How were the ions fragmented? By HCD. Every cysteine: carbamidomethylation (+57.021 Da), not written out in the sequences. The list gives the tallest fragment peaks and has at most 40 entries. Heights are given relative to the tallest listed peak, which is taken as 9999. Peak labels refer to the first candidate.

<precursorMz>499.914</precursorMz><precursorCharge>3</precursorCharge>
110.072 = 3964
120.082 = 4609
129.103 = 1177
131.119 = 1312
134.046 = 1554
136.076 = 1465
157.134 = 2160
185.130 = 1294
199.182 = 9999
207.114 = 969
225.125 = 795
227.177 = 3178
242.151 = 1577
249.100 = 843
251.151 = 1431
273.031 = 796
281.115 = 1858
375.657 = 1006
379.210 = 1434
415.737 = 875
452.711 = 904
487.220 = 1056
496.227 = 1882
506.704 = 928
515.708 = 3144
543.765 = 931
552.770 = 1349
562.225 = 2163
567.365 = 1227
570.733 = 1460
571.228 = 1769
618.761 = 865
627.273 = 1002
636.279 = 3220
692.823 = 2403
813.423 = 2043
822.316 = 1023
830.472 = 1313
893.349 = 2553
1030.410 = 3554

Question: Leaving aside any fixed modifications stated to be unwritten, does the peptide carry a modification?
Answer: None.

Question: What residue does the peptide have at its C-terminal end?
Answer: Aspartate (D).

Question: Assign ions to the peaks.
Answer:
m/z 134.046: y1 +D
m/z 281.115: y2 +F
m/z 562.225: y5 +HGS
m/z 822.316: y7 +ME
m/z 893.349: y8 +A
m/z 1030.410: y9 +H
m/z 515.708: y9²⁺
m/z 636.279: y11²⁺ +LQ
m/z 692.823: y12²⁺ +L
m/z 227.177: b2 +LL
m/z 506.704: y9-H2O²⁺
m/z 570.733: y10-H2O²⁺
m/z 571.228: y10-NH3²⁺
m/z 627.273: y11-H2O²⁺
m/z 199.182: a2
m/z 242.151: internal LQ
m/z 379.210: internal LQH
m/z 110.072: Imm-H
m/z 120.082: Imm-F

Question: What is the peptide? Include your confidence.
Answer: LLLQHAMEHGSFD (confidence 99%)

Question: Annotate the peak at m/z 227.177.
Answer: The peak at m/z 227.177 is b2: the first 2 residues (LL), charge 1+.

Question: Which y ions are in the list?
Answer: y1, y2, y5, y7, y8, y9, y11 and y12.

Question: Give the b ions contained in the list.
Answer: b2.